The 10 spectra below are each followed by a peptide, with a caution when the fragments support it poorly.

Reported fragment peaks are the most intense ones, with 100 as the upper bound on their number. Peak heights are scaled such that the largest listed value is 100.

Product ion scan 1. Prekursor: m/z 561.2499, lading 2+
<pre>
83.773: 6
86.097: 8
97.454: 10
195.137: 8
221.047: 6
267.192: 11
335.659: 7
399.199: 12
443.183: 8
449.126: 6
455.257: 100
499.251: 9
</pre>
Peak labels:
mz,ion
399.199,y3
Suggested sequence: TFEVMDDHK
Reliability: 60%

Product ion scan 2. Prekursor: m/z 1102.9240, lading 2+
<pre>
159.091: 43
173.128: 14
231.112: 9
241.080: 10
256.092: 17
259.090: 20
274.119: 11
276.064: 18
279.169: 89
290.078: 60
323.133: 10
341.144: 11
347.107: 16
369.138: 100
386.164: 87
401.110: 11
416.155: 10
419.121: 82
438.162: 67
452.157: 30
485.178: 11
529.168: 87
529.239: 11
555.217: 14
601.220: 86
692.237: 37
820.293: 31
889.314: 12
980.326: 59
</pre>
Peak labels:
mz,ion
279.169,y2
369.138,b4
529.168,b5
692.237,b6
820.293,b7
980.326,b8
341.144,a4
241.080,internal EE-H2O
259.090,internal EE
274.119,internal C[Carbamidomethyl]L
276.064,internal DC[Carbamidomethyl]
290.078,internal C[Carbamidomethyl]E
401.110,internal C[Carbamidomethyl]EE-H2O
416.155,internal NDW
419.121,internal C[Carbamidomethyl]EE
452.157,internal C[Carbamidomethyl]YQ
529.239,internal LNDW
159.091,immonium W
Suggested sequence: [Gln->pyro-Glu]-QAADC[Carbamidomethyl]YQC[Carbamidomethyl]LNDWC[Carbamidomethyl]EEFL
Reliability: 90%

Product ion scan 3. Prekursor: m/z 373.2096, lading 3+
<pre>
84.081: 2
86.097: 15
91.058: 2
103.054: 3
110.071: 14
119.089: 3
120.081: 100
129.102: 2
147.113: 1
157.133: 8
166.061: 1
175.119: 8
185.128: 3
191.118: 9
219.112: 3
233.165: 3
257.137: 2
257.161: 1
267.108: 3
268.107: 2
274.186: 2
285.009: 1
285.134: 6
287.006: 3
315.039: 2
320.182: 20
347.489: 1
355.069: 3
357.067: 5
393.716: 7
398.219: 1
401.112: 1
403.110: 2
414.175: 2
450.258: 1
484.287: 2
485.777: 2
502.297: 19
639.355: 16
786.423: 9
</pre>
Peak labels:
mz,ion
175.119,y1
274.186,y2
502.297,y4
639.355,y5
320.182,y5++
786.423,y6
393.716,y6++
450.258,y7++
485.777,y8++
219.112,b2
257.161,y2-NH3
484.287,y4-H2O
191.118,a2
157.133,internal AL-CO
185.128,internal AL
257.137,internal FH-CO
267.108,internal HE
285.134,internal FH
398.219,internal LFH
414.175,internal FHE
86.097,immonium L/I
110.071,immonium H
120.081,immonium F
Suggested sequence: FALFHEVVR
Reliability: 99%

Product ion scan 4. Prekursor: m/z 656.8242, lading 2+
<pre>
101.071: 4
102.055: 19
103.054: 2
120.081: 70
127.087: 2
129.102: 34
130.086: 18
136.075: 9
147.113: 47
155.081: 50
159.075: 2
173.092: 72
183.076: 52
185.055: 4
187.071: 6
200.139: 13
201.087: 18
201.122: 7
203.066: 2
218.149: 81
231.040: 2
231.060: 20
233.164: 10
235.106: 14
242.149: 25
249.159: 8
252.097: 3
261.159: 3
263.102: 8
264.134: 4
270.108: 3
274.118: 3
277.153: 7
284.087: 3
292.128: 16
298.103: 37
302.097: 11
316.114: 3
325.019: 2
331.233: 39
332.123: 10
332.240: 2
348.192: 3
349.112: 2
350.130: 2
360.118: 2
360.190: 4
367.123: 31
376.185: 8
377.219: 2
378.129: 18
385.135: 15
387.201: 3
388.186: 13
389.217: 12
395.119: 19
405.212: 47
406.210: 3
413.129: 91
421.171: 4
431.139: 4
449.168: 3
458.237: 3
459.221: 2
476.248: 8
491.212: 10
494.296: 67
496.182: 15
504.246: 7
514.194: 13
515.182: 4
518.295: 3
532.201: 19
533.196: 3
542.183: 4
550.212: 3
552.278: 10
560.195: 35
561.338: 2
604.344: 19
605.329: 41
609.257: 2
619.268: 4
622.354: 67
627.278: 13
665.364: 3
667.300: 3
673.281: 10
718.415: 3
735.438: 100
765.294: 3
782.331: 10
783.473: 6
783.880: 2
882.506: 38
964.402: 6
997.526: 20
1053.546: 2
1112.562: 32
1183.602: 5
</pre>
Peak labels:
mz,ion
147.113,y1
218.149,y2
331.233,y3
494.296,y4
622.354,y5
735.438,y6
882.506,y7
997.526,y8
1112.562,y9
1183.602,y10
201.087,b2
316.114,b3
431.139,b4
129.102,y1-H2O
130.086,y1-NH3
200.139,y2-H2O
201.122,y2-NH3
605.329,y5-NH3
718.415,y6-NH3
183.076,b2-H2O
298.103,b3-H2O
413.129,b4-H2O
560.195,b5-H2O
673.281,b6-H2O
964.402,b8-H2O
102.055,a1
173.092,a2
159.075,internal AD-CO
187.071,internal AD
203.066,internal DD-CO
231.060,internal DD
233.164,internal FL-CO
235.106,internal DF-CO
242.149,internal LQ
249.159,internal YI-CO
261.159,internal FL
263.102,internal DF
264.134,internal QY-CO
277.153,internal YI
292.128,internal QY
302.097,internal ADD
348.192,internal YIA
376.185,internal DFL
378.129,internal DDF
389.217,internal FLQ
405.212,internal LQY
449.168,internal ADDF
476.248,internal QYIA
491.212,internal DDFL
504.246,internal DFLQ
518.295,internal LQYI
552.278,internal FLQY
101.071,immonium Q
120.081,immonium F
136.075,immonium Y
Suggested sequence: EADDFLQYIAK
Reliability: 99%

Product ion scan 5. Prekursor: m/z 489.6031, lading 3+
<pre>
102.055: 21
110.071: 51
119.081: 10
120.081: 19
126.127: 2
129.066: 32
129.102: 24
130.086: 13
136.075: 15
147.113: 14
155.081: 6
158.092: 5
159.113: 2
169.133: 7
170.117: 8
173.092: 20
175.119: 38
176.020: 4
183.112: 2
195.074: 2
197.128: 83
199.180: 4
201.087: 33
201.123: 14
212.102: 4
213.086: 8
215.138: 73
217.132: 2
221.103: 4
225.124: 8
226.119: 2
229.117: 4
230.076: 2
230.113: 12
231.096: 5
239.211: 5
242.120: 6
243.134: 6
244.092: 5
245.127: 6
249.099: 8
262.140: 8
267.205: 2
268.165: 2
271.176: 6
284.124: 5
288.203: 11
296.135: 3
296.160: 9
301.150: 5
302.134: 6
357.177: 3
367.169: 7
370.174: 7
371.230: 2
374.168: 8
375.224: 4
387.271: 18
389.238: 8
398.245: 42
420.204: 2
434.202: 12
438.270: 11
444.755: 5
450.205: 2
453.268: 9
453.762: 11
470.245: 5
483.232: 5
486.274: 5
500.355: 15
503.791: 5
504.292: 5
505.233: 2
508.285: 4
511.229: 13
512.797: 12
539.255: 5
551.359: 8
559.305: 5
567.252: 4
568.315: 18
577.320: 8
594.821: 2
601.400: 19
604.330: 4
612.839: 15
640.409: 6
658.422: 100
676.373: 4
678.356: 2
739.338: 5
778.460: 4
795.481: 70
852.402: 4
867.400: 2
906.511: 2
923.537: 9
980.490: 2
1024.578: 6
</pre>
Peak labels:
mz,ion
175.119,y1
288.203,y2
387.271,y3
500.355,y4
601.400,y5
658.422,y6
795.481,y7
398.245,y7++
923.537,y8
1024.578,y9
512.797,y9++
577.320,y10++
612.839,y11++
243.134,b2
158.092,y1-NH3
271.176,y2-NH3
640.409,y6-H2O
778.460,y7-NH3
389.238,y7-H2O++
906.511,y8-NH3
453.268,y8-H2O++
453.762,y8-NH3++
503.791,y9-H2O++
568.315,y10-H2O++
604.330,y11-NH3++
225.124,b2-H2O
296.160,b3-H2O
102.055,a1
215.138,a2
173.092,internal AE-CO
201.087,internal AE
212.102,internal TQ-H2O
213.086,internal ET-H2O
230.113,internal TQ
231.096,internal ET
284.124,internal AET-H2O
296.135,internal HGT
302.134,internal AET
367.169,internal TQH
371.230,internal GTIV
110.071,immonium H
504.292,y9-H2O++ M+1
Suggested sequence: EIAETQHGTIVIR
Reliability: 99%

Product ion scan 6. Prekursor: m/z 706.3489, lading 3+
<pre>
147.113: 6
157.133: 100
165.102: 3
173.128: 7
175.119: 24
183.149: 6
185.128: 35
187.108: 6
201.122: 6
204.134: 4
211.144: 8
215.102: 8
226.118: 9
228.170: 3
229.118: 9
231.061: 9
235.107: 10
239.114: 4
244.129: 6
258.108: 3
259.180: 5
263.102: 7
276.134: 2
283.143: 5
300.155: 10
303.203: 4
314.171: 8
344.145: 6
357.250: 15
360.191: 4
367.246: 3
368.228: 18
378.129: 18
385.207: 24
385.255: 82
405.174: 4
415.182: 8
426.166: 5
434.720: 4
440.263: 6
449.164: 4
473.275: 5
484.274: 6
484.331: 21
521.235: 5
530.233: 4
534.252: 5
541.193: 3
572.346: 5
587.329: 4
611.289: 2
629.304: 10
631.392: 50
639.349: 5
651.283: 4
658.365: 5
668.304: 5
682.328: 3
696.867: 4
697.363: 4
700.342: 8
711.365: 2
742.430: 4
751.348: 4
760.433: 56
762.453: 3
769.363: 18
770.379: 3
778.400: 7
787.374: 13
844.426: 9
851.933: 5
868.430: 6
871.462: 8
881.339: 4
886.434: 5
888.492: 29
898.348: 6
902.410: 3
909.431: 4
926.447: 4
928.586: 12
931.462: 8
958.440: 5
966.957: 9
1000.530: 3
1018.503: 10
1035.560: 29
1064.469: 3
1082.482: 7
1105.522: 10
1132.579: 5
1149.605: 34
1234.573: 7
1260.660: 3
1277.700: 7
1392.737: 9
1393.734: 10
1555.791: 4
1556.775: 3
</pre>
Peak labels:
mz,ion
175.119,y1
385.255,y3
631.392,y5
760.433,y6
888.492,y7
1035.560,y8
1149.605,y9
1277.700,y10
639.349,y10++
1392.737,y11
696.867,y11++
1555.791,y12
778.400,y12++
851.933,y13++
966.957,y15++
185.128,b2
300.155,b3
415.182,b4
1082.482,b9
367.246,y3-H2O
368.228,y3-NH3
742.430,y6-H2O
871.462,y7-NH3
1132.579,y9-NH3
958.440,y15-NH3++
1064.469,b9-H2O
157.133,a2
700.342,precursor-H2O+++
183.149,internal PL-CO
201.122,internal LD-CO
211.144,internal PL
229.118,internal LD
231.061,internal DD
235.107,internal DF-CO
244.129,internal DK
258.108,internal QE
263.102,internal DF
276.134,internal FQ
344.145,internal LDD
378.129,internal DDF
405.174,internal FQE
426.166,internal DFY
521.235,internal YDKN
541.193,internal DDFY
697.363,y11++ M+1
1393.734,y11 M+1
Suggested sequence: ALDDFYDKNFQEFVPLR
Reliability: 99%

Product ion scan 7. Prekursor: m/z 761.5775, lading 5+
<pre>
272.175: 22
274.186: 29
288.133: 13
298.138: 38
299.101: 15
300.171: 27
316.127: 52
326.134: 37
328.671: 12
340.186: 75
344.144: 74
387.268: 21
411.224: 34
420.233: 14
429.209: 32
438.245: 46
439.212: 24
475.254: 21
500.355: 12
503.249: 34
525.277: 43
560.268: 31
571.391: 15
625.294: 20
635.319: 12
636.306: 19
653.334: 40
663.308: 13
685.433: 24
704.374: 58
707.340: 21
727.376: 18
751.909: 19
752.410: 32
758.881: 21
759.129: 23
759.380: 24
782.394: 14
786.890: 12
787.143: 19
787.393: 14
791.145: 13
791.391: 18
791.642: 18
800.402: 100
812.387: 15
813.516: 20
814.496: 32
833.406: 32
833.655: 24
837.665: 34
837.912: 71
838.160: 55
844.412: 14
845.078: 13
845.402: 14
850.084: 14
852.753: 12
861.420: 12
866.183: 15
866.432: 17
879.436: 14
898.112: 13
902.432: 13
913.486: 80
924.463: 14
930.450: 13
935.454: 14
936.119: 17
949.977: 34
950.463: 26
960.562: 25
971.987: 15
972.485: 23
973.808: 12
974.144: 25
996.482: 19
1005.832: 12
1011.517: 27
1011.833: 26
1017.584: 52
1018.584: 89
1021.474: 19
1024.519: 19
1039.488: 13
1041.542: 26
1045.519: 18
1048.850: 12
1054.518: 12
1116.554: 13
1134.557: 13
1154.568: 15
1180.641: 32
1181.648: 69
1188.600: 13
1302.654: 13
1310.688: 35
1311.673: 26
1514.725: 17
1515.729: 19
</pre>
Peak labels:
mz,ion
438.245,y4
525.277,y5
653.334,y6
800.402,y7
913.486,y8
1041.542,y9
1188.600,y10
1302.654,y11
1514.725,y13
879.436,y15++
971.987,y17++
1045.519,y18++
898.112,y23+++
936.119,y24+++
973.808,y25+++
1011.517,y26+++
1054.518,y27+++
1116.554,y28+++
344.144,b3
420.233,y4-H2O
635.319,y6-H2O
636.306,y6-NH3
782.394,y7-H2O
1024.519,y9-NH3
326.134,b3-H2O
439.212,b4-H2O
625.294,b5-H2O
429.209,internal IWE
972.485,y17++ M+1
974.144,y25+++ M+1
1515.729,y13 M+1
Suggested sequence: EDVIWELLNHAQEHFGKDKPDNFQLFQSPHGK
Reliability: 99%

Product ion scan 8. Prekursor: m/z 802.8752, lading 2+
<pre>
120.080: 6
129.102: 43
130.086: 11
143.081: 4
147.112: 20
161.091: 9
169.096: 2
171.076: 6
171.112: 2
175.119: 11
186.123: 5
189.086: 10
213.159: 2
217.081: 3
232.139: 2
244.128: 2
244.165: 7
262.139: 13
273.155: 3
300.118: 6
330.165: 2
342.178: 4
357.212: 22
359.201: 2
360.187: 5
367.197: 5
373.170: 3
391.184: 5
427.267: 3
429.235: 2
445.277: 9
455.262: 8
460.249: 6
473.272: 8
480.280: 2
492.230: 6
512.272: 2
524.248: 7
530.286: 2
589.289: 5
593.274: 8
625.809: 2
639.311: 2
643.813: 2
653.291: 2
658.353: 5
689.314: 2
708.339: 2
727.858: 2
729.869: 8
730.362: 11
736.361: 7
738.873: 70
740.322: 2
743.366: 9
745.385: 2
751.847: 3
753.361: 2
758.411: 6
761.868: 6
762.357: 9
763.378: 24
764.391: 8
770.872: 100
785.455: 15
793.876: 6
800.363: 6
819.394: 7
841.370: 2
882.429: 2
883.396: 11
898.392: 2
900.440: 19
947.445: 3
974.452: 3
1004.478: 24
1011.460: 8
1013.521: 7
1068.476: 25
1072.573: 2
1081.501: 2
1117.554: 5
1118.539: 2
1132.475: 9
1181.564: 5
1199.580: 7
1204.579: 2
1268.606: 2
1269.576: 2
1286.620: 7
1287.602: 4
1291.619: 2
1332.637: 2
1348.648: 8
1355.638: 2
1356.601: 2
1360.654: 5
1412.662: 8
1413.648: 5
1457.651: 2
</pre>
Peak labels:
mz,ion
175.119,y1
524.248,y4
653.291,y5
800.363,y6
1132.475,y9
186.123,b2
273.155,b3
360.187,b4
473.272,b5
658.353,b7
1081.501,b10
359.201,y3-CH4SO
460.249,y4-CH4SO
589.289,y5-CH4SO
736.361,y6-CH4SO
883.396,y7-CH4SO
1011.460,y8-CH4SO
1068.476,y9-CH4SO
1181.564,y10-CH4SO
169.096,b2-NH3
342.178,b4-H2O
455.262,b5-H2O
1118.539,b11-CH4SO
445.277,a5
770.872,precursor-CH4SO++
793.876,precursor-H2O++
120.080,immonium F
Suggested sequence: KGSSIGQM[Oxidation]FETTM[Oxidation]R
Reliability: 90%

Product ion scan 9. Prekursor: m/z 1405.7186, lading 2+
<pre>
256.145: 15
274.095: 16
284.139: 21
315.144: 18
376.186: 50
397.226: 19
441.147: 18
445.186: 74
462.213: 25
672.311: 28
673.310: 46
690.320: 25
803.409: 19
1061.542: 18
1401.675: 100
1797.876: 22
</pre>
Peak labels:
mz,ion
1061.542,y9
1401.675,y13
1797.876,y16
315.144,b2
462.213,b3
690.320,b5
803.409,b6
445.186,b3-NH3
672.311,b5-H2O
256.145,internal PW-CO
284.139,internal PW
376.186,internal FLD
397.226,internal LPW
Suggested sequence: QWFLDLPLPWLPGADTQGSNWIQK
Reliability: 90%

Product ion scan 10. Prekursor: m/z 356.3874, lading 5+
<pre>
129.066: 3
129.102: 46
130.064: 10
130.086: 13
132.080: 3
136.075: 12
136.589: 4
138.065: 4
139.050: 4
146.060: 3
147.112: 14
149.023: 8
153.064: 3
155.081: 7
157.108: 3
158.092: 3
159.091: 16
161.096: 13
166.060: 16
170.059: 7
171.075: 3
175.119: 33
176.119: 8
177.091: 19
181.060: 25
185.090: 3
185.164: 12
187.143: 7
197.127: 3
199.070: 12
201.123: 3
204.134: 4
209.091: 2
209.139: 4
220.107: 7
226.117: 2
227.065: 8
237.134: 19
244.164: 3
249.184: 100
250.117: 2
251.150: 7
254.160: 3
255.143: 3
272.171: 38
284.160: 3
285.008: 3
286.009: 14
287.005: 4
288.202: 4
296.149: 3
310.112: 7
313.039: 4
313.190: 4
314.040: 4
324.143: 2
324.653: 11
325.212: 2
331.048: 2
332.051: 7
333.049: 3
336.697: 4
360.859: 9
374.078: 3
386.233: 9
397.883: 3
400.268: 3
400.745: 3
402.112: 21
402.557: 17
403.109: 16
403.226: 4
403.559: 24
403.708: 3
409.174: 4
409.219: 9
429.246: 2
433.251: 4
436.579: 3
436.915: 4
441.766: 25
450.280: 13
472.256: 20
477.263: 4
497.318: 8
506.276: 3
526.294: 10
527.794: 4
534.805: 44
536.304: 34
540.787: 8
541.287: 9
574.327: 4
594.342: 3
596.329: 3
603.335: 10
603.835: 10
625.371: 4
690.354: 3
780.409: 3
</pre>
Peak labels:
mz,ion
175.119,y1
272.171,y2
136.589,y2++
400.268,y3
625.371,y5
313.190,y5++
441.766,y7++
534.805,y8++
603.335,y9++
402.557,y9+++
157.108,y1-H2O
158.092,y1-NH3
254.160,y2-H2O
255.143,y2-NH3
433.251,y7-NH3++
526.294,y8-NH3++
227.065,b2-H2O
541.287,internal WTRP
159.091,immonium W
603.835,y9++ M+1
Suggested sequence: EDNTIHWTRPQKPR
Reliability: 99%

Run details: The study covers Aedes aegypti and Dengue virus. Proteolytic enzyme: trypsin.